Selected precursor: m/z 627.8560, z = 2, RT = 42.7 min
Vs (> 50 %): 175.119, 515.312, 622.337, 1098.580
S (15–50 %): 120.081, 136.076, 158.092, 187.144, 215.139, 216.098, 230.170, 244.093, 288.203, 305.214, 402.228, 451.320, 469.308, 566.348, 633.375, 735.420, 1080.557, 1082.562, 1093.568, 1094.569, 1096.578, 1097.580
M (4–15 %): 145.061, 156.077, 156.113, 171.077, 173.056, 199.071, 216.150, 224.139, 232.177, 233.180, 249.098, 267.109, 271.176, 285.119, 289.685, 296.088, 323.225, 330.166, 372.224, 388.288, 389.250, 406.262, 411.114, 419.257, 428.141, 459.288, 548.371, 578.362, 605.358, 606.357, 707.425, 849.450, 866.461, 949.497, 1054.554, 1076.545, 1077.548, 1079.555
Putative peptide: [+304.2071]-TSELMTLR (secure)
Chemical formula: C47[13C]7H96N12[15N]2O17S | Monoisotopic mass: 1253.6974 Da | Mass error: +0.0 ppm | Intensity explained: 31% | Measured neutral mass: 1253.697 Da | Order not shown by the fragments: S2-E3
Ions assigned:
175.119,y1
288.203,y2
389.250,y3
633.375,y5
849.450,y7
406.262,b1
622.337,b3
735.420,b4
866.461,b5
158.092,y1-NH3
271.176,y2-NH3
372.224,y3-NH3
949.497,b6-H2O
707.425,a4
330.166,SEL internal
305.214,whole tag

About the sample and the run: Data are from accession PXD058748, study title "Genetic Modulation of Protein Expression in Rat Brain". Sample: Rattus norvegicus. The sample: material: whole brain. Digestion of the proteins employed trypsin. Instrument: Orbitrap Fusion, HCD.